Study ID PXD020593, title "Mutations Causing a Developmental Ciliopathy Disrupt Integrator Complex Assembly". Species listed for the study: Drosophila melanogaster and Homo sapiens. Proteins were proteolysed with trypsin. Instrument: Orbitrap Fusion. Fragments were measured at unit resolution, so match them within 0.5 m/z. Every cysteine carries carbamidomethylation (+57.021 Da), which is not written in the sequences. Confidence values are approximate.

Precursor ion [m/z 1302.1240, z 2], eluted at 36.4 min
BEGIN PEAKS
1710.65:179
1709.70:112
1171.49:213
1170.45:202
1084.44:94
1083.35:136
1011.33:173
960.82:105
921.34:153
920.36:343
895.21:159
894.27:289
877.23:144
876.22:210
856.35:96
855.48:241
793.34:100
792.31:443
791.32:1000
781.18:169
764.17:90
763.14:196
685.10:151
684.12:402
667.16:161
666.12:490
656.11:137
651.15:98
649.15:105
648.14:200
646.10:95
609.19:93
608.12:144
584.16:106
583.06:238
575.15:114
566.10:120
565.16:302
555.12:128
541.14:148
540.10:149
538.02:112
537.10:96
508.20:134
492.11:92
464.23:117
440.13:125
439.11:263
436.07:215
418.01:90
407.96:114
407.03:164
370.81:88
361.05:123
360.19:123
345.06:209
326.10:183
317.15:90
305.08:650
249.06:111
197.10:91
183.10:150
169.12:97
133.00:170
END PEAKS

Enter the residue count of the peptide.
Peptide length = 23 residues.

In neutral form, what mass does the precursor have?
Applying (m/z − 1.00728) × 2 yields 2602.233 Da.

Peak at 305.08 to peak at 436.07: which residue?
The match is methionine (M): gap 130.99, residue mass 131.04.

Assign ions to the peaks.
mz,ion
791.32,y7+
305.08,b3+
666.12,b6-H2O+
792.31,y7+ isotope
684.12,b6+
920.36,y8+
565.16,y5+
894.27,b8+
855.48,y15++
583.06,b5+
436.07,b4+
876.22,b8-H2O+
1170.45,y10+
763.14,b7-H2O+
781.18,b7+
667.16,b6-H2O+ isotope
895.21,b8+ isotope
921.34,y8+ isotope
685.10,b6+ isotope
877.23,b8-H2O+ isotope
656.11,a6+
1083.35,y9+
555.12,a5+
566.10,y5+ isotope
464.23,y4+
1709.70,y15+
584.16,b5+ isotope
1084.44,y9+ isotope
418.01,b4-H2O+
764.17,b7-H2O+ isotope
317.15,y3+

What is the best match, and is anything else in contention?
SGCMFTPIPVELTSYEPETFGLK - 99%

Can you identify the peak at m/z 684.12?
The annotation at m/z 684.12 is b6+, which stands for the first 6 residues (SGCMFT), charge 1+.

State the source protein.
Eukaryotic translation initiation factor 3 subunit F-1 (eIF3f1, Q9VN50, Drosophila melanogaster), residues 144 to 166.